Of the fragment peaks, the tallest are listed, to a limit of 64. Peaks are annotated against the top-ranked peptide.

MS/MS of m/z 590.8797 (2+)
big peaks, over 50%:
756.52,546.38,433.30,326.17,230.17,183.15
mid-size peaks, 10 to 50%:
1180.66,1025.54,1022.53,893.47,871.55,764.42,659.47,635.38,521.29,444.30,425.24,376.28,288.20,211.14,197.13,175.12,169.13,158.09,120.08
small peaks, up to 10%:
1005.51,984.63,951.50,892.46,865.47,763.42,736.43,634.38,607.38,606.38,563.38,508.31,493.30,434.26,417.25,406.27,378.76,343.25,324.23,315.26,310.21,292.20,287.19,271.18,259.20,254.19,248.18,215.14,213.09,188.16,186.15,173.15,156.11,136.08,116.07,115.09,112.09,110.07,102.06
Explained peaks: 376.28 y1, 433.30 y2, 546.38 y3, 659.47 y4, 756.52 y5, 378.76 y5(2+), 871.55 y6, 984.63 y7, 197.13 b2, 310.21 b3, 425.24 b4, 635.38 b6, 292.20 b3-H2O, 169.13 a2, 607.38 a6, 324.23 internal PLI, 326.17 internal PLD, 230.17 intact tag
Candidate sequences:
1. VPLDPLIGK[+229.1629] (prob. 0.99)
Modifications: a TMT 6/10/11-plex tag on K9
Elemental formula: C53[13C]4H98N11[15N]O14
Monoisotopic mass: 1179.7430 Da
Intensity explained: 50%
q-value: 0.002
Protein match: Cytosolic Fe-S cluster assembly factor NUBP1 (NUBP1, P53384)
Protein positions: 267-275
Order not shown by the fragments: V1-P2

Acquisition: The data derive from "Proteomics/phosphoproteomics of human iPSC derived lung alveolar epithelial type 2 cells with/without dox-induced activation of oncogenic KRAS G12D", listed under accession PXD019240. organism=Homo sapiens. The proteins had been digested by trypsin. Acquired on Q Exactive HF-X. Fragments with a clear isotope pattern were recalculated as singly charged ions.